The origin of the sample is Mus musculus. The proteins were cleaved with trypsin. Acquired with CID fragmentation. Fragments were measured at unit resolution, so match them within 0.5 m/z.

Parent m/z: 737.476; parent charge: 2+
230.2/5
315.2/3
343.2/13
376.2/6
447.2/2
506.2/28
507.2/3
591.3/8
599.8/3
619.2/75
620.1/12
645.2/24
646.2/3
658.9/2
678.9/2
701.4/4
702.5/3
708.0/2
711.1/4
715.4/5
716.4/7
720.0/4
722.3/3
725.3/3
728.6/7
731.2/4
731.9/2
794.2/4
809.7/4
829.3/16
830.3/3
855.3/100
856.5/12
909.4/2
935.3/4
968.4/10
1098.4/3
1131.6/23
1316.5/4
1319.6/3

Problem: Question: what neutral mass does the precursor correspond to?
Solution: The m/z less the proton mass (1.00728), all multiplied by 2, is 1472.937 Da.

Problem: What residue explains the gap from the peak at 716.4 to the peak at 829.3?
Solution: Between the peaks lies a gap of 112.9, matching leucine or isoleucine (L/I), for which the residue mass is 113.1.

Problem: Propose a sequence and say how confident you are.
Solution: [TMT6plex]-IYIPLPTAK[TMT6plex] [confident]

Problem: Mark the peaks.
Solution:
a(1)	315.2
b(1)	343.2
y(1)	376.2
y(2)	447.2
b(2)	506.2
b(2) 13C	507.2
a(3)	591.3
b(3)	619.2
b(3) 13C	620.1
y(4)	645.2
y(4) 13C	646.2
b(4)	716.4
prec-H2O++	728.6
b(5)	829.3
b(5) 13C	830.3
y(6)	855.3
y(6) 13C	856.5
y(7)	968.4
b(8)	1098.4
y(8)	1131.6

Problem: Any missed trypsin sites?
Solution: No site was missed.

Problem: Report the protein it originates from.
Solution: Katanin p60 ATPase-containing subunit A-like 1 (Katnal1, Q8K0T4), residues 374 to 382.

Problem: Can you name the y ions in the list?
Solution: y1, y2, y4, y6, y7 and y8.

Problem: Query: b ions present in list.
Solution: b1, b2, b3, b4, b5 and b8.